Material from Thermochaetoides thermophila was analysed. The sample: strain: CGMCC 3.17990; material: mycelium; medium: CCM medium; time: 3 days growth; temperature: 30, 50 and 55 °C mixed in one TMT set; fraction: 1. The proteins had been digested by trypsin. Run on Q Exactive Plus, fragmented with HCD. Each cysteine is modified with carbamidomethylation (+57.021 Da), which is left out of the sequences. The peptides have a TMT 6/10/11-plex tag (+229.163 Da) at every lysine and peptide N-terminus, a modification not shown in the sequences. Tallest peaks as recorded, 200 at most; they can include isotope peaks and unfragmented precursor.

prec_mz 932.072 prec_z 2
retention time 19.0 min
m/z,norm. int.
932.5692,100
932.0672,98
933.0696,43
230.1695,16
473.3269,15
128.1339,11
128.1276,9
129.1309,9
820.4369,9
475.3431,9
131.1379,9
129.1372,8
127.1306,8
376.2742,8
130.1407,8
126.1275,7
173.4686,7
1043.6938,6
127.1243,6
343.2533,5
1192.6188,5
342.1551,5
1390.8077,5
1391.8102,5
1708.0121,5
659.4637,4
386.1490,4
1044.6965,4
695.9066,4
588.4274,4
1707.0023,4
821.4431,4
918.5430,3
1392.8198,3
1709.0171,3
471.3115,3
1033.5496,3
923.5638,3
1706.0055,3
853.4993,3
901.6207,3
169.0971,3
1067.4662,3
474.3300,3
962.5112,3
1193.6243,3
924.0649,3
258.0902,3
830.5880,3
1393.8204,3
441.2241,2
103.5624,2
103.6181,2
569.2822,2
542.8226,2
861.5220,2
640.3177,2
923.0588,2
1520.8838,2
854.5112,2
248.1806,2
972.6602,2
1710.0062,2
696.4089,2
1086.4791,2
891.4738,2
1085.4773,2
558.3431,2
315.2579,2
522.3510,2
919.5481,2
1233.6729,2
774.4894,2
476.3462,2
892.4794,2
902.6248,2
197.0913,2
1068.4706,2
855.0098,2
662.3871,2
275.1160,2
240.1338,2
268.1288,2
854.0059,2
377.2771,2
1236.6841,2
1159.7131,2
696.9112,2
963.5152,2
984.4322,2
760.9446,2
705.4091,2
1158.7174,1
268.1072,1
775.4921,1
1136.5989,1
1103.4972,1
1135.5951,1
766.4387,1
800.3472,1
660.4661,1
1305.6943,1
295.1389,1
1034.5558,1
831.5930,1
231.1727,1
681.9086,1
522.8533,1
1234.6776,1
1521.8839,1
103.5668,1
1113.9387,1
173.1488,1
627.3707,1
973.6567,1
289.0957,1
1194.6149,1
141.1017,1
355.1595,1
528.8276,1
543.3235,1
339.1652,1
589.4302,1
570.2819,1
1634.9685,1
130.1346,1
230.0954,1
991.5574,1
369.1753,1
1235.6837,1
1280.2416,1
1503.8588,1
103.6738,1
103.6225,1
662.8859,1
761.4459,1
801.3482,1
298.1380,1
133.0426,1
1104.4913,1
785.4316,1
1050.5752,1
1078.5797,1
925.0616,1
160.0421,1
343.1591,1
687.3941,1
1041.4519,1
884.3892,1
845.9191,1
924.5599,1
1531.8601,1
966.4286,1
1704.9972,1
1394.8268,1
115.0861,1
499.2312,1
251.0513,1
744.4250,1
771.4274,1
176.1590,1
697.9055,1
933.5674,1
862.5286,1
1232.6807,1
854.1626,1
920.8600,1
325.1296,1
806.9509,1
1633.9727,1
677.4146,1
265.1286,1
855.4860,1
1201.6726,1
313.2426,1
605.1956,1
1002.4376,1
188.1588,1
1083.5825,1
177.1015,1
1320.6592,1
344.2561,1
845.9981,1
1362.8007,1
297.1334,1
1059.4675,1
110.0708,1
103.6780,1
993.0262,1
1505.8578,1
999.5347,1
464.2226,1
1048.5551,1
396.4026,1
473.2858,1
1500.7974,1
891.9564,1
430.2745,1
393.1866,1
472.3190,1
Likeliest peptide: LQSFDAAAKPK
Estimated probability: 90%
Other possibilities: none found
Modified residues: only the fixed ones | Monoisotopic mass: 1862.1234 Da | Cleavages seen: 10 of 10 | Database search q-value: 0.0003 | Neutral mass: 1862.129 Da
Interpreted peaks:
* 376.2742 = y1
* 473.3269 = y2
* 830.5880 = y3
* 901.6207 = y4
* 972.6602 = y5
* 1043.6938 = y6
* 522.3510 = y6(2+)
* 1158.7174 = y7
* 1520.8838 = y10
* 760.9446 = y10(2+)
* 343.2533 = b1
* 471.3115 = b2
* 558.3431 = b3
* 705.4091 = b4
* 820.4369 = b5
* 891.4738 = b6
* 962.5112 = b7
* 1033.5496 = b8
* 1390.8077 = b9
* 695.9066 = b9(2+)
* 1503.8588 = y10-NH3
* 687.3941 = b4-H2O
* 315.2579 = a1
* 677.4146 = a4
* 923.0588 = prec-H2O(2+)
* 932.0672 = prec(2+)
* 230.1695 = cleaved tag
* 126.1275 = tag reporter
* 127.1243 = tag reporter
* 127.1306 = tag reporter
* 128.1276 = tag reporter
* 128.1339 = tag reporter
* 129.1309 = tag reporter
* 129.1372 = tag reporter
* 130.1346 = tag reporter
* 130.1407 = tag reporter
* 131.1379 = tag reporter
* 231.1727 = cleaved tag+i
* 344.2561 = b1+i
* 377.2771 = y1+i
* 472.3190 = b2+i
* 474.3300 = y2+i
* 522.8533 = y6(2+)+i
* 696.4089 = b9(2+)+i
* 696.9112 = b9(2+)+2i
* 761.4459 = y10(2+)+i
* 821.4431 = b5+i
* 831.5930 = y3+i
* 892.4794 = b6+i
* 902.6248 = y4+i
* 923.5638 = prec-H2O(2+)+i
* 924.0649 = prec-H2O(2+)+2i
* 924.5599 = prec-H2O(2+)+3i
* 932.5692 = prec(2+)+i
* 933.0696 = prec(2+)+2i
* 933.5674 = prec(2+)+3i
* 963.5152 = b7+i
* 973.6567 = y5+i
* 1034.5558 = b8+i
* 1044.6965 = y6+i
* 1159.7131 = y7+i
* 1391.8102 = b9+i
* 1392.8198 = b9+2i
* 1393.8204 = b9+3i
* 1521.8839 = y10+i